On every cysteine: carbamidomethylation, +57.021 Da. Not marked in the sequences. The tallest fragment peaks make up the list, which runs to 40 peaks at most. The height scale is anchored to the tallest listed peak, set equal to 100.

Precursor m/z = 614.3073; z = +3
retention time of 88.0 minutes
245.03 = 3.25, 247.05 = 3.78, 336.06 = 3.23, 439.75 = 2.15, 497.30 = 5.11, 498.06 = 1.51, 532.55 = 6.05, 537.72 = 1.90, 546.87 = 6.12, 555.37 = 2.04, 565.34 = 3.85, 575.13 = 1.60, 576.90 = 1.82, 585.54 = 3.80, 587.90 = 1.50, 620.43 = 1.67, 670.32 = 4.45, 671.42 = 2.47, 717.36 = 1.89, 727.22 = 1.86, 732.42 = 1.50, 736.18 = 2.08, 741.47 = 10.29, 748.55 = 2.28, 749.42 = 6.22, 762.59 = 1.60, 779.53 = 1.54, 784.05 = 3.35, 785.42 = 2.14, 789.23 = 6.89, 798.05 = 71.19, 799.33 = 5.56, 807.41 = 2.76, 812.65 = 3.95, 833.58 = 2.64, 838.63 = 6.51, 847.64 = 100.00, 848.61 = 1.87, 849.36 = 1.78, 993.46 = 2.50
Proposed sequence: AVANHGSVAADVEPYLVE
Confidence: 99%
Calculated monoisotopic mass: 1839.9003 Da | Error: -0.1 ppm | Matched intensity: 70% | Backbone bonds with an ion: 8 of 17 | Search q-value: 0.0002 | Organism: Schizosaccharomyces pombe | Measured neutral mass: 1839.900 Da | Order not shown by the fragments: A1-V8, E13-Y15
Fragment assignments: 749.42 = y6; 736.18 = b8; 807.41 = b9; 439.75 = b10²⁺; 993.46 = b11; 497.30 = b11²⁺; 546.87 = b12²⁺; 741.47 = b15²⁺; 798.05 = b16²⁺; 847.64 = b17²⁺

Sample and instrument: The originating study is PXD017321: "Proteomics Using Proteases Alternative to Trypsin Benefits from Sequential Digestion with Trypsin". Derived from Schizosaccharomyces pombe OY26. The sample: strain: oy26; material: whole cell lysate; extract: in-gel digest with GluC. The digestion used Glu-C. Fragmentation: CID; instrument: LTQ Orbitrap Elite. Fragments were measured at unit resolution, so match them within 0.5 m/z.